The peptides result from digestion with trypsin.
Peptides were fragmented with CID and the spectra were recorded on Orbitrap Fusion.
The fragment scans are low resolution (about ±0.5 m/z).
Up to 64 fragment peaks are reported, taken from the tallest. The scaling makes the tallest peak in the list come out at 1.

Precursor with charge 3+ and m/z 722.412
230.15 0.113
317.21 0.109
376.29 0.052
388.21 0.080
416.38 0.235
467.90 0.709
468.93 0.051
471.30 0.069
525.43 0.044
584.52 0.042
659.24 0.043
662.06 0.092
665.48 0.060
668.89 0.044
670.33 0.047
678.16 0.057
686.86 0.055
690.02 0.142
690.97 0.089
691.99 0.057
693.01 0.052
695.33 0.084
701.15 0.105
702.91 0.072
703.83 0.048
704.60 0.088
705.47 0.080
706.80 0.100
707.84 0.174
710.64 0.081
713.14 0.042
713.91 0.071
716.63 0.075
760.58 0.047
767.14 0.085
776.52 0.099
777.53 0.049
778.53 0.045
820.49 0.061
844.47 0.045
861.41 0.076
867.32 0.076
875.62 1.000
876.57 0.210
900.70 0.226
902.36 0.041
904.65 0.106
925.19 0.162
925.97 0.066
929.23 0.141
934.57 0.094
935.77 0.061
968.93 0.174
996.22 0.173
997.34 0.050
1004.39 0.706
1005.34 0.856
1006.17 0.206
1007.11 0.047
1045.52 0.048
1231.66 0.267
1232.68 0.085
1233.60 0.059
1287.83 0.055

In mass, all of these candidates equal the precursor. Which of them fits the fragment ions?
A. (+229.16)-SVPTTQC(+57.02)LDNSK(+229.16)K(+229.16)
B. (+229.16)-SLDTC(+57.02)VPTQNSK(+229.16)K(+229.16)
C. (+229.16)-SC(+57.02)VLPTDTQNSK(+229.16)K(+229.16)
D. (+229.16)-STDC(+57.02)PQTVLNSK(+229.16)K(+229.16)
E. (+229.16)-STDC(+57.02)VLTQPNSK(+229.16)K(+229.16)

Result: A, (+229.16)-SVPTTQC(+57.02)LDNSK(+229.16)K(+229.16). Matched b and y ions stand at 12 for A, 8 for B, 8 for C, 8 for D and 9 for E.

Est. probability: 99%
Fragment assignments: {"317.21": "b(1)", "376.29": "y(1)", "416.38": "b(2)", "467.90": "y(4)^2+", "525.43": "y(5)^2+", "662.06": "y(7)^2+", "707.84": "b(11)-H2O^2+", "776.52": "y(9)^2+", "820.49": "y(3)", "875.62": "y(11)^2+", "925.19": "y(12)^2+", "934.57": "y(4)", "1231.66": "b(9)", "1232.68": "b(9) M+1"}